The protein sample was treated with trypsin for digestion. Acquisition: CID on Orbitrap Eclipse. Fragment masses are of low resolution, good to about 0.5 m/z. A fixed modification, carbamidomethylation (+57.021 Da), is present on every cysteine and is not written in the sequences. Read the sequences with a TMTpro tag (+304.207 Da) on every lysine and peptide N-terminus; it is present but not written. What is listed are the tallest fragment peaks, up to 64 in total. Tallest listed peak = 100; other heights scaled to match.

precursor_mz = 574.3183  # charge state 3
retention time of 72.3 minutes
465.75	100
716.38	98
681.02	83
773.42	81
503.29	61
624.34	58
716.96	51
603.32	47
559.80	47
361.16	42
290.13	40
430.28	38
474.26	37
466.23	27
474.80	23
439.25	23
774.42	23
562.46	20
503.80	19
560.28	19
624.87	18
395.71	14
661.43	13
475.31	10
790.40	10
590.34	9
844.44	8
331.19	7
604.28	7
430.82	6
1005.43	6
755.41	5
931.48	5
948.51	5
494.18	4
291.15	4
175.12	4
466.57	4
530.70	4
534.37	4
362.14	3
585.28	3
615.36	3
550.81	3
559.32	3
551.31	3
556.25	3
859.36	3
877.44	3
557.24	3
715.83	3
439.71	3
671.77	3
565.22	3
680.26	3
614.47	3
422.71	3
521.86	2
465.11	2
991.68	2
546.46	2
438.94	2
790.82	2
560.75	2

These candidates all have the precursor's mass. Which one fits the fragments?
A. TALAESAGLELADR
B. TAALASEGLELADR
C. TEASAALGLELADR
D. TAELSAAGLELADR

A
For the b and y ions, the match counts are 18 for A, 11 for B, 9 for C and 12 for D.

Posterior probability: 99%
Identified fragments: 716.38 (y6); 681.02 (b11++); 773.42 (y7); 503.29 (b8++); 624.34 (b10++); 603.32 (y5); 559.80 (b9++); 361.16 (y3); 290.13 (y2); 474.26 (y4); 466.23 (y9++); 474.80 (b7++); 439.25 (b6++); 774.42 (y7 iso1); 562.46 (a3); 395.71 (b5++); 661.43 (b4); 790.40 (b5); 590.34 (b3); 844.44 (y8); 604.28 (y5 iso1); 755.41 (y7-H2O); 931.48 (y9); 948.51 (b7); 175.12 (y1); 530.70 (y10++); 362.14 (y3 iso1); 585.28 (y5-H2O); 615.36 (b10-H2O++); 550.81 (b9-H2O++); 877.44 (b6); 422.71 (y8++)